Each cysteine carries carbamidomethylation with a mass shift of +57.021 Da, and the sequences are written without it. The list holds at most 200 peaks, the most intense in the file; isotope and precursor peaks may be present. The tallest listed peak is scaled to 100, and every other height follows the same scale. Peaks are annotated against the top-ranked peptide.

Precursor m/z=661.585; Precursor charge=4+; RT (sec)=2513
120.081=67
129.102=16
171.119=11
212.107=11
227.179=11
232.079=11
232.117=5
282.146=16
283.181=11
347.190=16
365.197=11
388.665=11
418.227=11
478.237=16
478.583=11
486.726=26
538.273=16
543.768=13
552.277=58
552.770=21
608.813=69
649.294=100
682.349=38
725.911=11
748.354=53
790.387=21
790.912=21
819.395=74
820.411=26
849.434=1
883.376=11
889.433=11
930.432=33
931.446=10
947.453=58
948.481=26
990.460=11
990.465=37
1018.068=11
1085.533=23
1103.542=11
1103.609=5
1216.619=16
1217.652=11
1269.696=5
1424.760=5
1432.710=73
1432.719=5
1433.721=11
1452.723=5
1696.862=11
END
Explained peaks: 347.190 [y3] | 418.227 [y4] | 649.294 [y6] | 748.354 [y7] | 819.395 [y8] | 947.453 [y9] | 365.197 [b3] | 388.665 [b6++] | 990.460 [b8] | 1103.542 [b9] | 552.277 [b9++] | 1216.619 [b10] | 608.813 [b10++] | 682.349 [b11++] | 1696.862 [b14] | 948.481 [b16++] | 129.102 [y1-H2O] | 930.432 [y9-NH3] | 486.726 [b8-H2O++] | 1085.533 [b9-H2O] | 543.768 [b9-NH3++] | 1432.719 [b12-H2O] | 790.387 [b13-H2O++] | 120.081 [imm F]
Top candidate: HNIHCNLTLLFSFVQAVACAEAK (99%)
Elemental formula: C117H183N33O33S2; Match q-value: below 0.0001; Order taken from the database: H1-I3, H4-N6, L7-T8, S12-V14, A18-C19, E21-K23

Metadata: Sample details: organism: Schwanniomyces etchellsii; strain: CECT 11406; material: yeast cells. Digestion of the proteins employed trypsin. The spectra were recorded on TripleTOF 6600+.